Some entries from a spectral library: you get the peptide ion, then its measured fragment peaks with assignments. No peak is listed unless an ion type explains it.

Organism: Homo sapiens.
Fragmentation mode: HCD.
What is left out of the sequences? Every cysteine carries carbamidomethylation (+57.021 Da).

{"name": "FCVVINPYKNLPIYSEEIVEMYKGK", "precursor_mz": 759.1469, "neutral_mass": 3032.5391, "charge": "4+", "peaks": [[102.056, 10, "imm E"], [120.081, 100, "imm F"], [129.103, 42, "y1-H2O+"], [136.076, 44, "imm Y"], [183.150, 15, "int(LP-CO)"], [199.145, 11, "int(VV)"], [204.135, 13, "y2+"], [211.145, 14, "int(LP)"], [228.135, 9, "int(IN)"], [280.111, 15, "a2+"], [308.107, 56, "b2+"], [332.230, 9, "y3+"], [346.126, 9, "int(SEE)"], [407.176, 19, "b3+"], [495.293, 11, "y4+"], [506.244, 7, "b4+"], [626.331, 15, "y5+"], [674.859, 7, "b11++"], [738.363, 12, "y12++"], [755.379, 27, "y6+"], [843.433, 29, "y14++"], [854.447, 38, "y7+"], [876.458, 8, "y22+++"], [909.489, 16, "y23+++"], [967.535, 15, "y8+"], [1096.571, 13, "y9+"], [1151.106, 10, "y19++"], [1225.621, 9, "y10+"], [1312.656, 16, "y11+"], [1348.715, 10, "b11+"], [1475.715, 12, "y12+"]]}
Estimated probability: 99%